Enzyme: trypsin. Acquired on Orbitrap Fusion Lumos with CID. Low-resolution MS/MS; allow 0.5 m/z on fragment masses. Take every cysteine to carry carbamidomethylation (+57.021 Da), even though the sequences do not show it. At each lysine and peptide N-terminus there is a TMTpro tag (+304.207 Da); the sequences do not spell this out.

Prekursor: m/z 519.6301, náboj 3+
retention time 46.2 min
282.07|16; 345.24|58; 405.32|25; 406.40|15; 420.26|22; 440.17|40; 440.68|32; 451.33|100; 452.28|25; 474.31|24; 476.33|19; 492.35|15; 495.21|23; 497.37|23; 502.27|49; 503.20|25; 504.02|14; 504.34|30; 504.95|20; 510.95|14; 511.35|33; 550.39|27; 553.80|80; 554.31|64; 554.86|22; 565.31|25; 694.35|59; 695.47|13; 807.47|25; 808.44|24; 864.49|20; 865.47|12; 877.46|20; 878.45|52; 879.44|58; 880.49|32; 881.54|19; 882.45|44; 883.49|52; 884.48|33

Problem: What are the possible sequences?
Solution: SGSDEVQVK (almost certain, 99%)

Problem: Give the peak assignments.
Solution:
451.33 → y1
553.80 → b8(2+)
879.44 → b6
440.17 → b6(2+)
511.35 → y6(2+)
880.49 → b6+i
504.34 → b7(2+)
550.39 → y2
452.28 → y1+i
495.21 → b7-18(2+)

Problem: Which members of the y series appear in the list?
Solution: y1, y2 and y6.